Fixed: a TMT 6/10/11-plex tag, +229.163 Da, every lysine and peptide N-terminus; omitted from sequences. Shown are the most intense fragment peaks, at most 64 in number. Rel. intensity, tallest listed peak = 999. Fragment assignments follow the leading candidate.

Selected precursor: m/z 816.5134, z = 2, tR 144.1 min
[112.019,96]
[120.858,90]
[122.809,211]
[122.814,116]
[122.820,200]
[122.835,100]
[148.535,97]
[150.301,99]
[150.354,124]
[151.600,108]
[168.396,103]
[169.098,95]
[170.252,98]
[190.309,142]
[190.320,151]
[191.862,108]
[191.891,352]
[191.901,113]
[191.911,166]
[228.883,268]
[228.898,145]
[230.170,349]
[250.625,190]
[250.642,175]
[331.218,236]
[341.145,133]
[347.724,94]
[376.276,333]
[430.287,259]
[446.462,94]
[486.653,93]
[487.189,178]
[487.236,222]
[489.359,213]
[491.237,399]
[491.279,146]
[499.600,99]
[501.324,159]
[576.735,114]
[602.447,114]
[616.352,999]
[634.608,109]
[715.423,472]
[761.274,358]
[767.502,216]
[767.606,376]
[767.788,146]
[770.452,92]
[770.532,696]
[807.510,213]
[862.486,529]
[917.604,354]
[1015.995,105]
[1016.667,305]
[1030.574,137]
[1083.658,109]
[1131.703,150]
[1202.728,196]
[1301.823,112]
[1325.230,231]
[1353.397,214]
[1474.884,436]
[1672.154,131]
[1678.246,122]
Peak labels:
* 169.098 = internal PA
* 230.170 = tag ion
* 331.218 = b1+
* 376.276 = y1+
* 430.287 = b2+
* 489.359 = y2+
* 501.324 = b3+
* 602.447 = y3+
* 616.352 = b4+
* 715.423 = b5+
* 770.532 = y5+
* 807.510 = p-H2O++
* 862.486 = b6+
* 917.604 = y6+
* 1016.667 = y7+
* 1030.574 = b8+
* 1131.703 = y8+
* 1202.728 = y9+
* 1301.823 = y10+
What it could be:
- TVADVFPAILK (confidence 0.99)
Elemental formula: C72[13C]8H132N14[15N]2O19 | Calculated mass: 1631.0064 Da | Share of listed intensity explained: 44% | Cleavages seen: 9 of 10 | Precursor neutral mass: 1631.012 Da

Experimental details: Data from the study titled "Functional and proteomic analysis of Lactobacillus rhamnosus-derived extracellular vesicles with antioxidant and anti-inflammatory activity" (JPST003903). Sample organism: Lacticaseibacillus rhamnosus. Vesicles lysed in 8 M urea, reduced with DTT, alkylated with iodoacetamide, trypsin digested, C18 desalted, TMT 6-plex labelled and pooled; nano-LC on PepMap C18 50 cm, 180 min gradient, Orbitrap Exploris 480. The sample: strain: BS-Pro-8 (KCTC 15876BP); material: bacterial vesicles (extracellular vesicles and cell-derived vesicles, pooled); method: TMT 6-plex, nano-LC C18, Orbitrap Exploris 480; tmt channels: extracellular vesicles and cell-derived vesicles. Proteolytic enzyme: trypsin. Precursors were fragmented using HCD.